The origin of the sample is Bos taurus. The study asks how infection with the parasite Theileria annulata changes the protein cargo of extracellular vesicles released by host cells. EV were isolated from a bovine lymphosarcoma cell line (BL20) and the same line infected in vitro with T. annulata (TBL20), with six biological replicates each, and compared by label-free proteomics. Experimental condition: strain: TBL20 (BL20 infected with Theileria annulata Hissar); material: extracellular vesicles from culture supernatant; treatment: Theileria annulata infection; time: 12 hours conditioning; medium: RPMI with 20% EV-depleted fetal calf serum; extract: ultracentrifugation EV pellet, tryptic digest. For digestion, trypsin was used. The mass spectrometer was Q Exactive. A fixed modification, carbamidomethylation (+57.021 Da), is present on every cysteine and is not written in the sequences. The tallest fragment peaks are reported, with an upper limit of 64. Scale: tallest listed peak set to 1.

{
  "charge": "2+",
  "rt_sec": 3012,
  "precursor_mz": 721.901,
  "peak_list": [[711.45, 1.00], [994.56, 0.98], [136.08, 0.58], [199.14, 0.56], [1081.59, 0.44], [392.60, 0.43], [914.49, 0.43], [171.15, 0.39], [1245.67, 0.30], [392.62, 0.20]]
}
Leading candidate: VVYSPGEPLVGAVR - 90%
Share of listed intensity explained: 74%; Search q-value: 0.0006; Taxon: Bos taurus; Precursor neutral mass: 1441.787 Da; Order taken from the database: P5-E7, P8-R14
Matched peaks:
Y immonium: 136.08
a2: 171.15
b2: 199.14
y7: 711.45
y10: 994.56
y11: 1081.59